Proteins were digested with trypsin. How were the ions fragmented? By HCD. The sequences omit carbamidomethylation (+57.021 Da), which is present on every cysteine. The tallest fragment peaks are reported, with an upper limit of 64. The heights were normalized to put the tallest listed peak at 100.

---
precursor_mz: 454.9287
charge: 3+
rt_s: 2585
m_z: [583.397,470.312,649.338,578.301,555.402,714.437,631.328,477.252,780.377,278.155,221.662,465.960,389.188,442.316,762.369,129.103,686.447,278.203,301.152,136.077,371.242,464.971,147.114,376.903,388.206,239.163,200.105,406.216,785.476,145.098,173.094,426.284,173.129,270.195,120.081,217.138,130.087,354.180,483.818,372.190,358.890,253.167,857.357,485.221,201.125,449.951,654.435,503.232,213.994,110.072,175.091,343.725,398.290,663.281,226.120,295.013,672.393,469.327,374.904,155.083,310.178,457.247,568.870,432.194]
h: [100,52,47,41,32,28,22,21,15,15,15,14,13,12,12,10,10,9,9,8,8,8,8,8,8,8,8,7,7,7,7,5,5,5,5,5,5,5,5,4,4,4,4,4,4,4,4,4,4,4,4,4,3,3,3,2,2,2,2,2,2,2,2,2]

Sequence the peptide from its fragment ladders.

The precursor ion at m/z 454.9287 carries charge 3+, so its neutral mass is 1361.764 Da.

y-ion ladder, read starting at the C-terminus, from H2O plus a proton (19.018):
y1 147.114: +128.096 = K
y2 278.155: +131.041 = M
y3 406.216: +128.061 = Q
y4 477.252: +71.036 = A
y5 578.301: +101.049 = T
y6 649.338: +71.037 = A
y7 780.377: +131.039 = M
Whole peptide (MH+) minus the last y ion: 582.39 = residues left unassigned

b ions read from the N-terminal end; the starting point is a proton (1.007):
b2 270.195: +269.188 = a gap, perhaps L/I + R
b3 371.242: +101.047 = T
b4 470.312: +99.070 = V
b5 583.397: +113.085 = L/I
b6 714.437: +131.040 = M
b7 785.476: +71.039 = A

Together the steps give [269.188]TVLMATAQMK, with each open stretch written as its mass. L is written for L/I.

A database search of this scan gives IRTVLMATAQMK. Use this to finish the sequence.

269.188: IR, 269.185 by calculation
Calculated mass 1361.752 Da; observed 1361.764 Da.

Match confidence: firm, 99%
Peak assignments: 147.11: y_1 +K | 278.16: y_2 +M | 406.22: y_3 +Q | 477.25: y_4 +A | 578.30: y_5 +T | 649.34: y_6 +A | 780.38: y_7 +M | 270.20: b_2 +IR | 371.24: b_3 +T | 470.31: b_4 +V | 583.40: b_5 +L | 714.44: b_6 +M | 785.48: b_7 +A | 129.10: y_1-H2O | 130.09: y_1-NH3 | 388.21: y_3-H2O | 389.19: y_3-NH3 | 631.33: y_6-H2O | 762.37: y_7-H2O | 253.17: b_2-NH3 | 442.32: a_4 | 555.40: a_5 | 686.45: a_6 | 145.10: internal-AT-CO | 155.08: internal-AT-H2O | 173.09: internal-AT | 173.13: internal-TV-CO | 200.11: internal-AQ | 201.13: internal-TV | 301.15: internal-TAQ | 372.19: internal-ATAQ | 432.19: internal-TAQM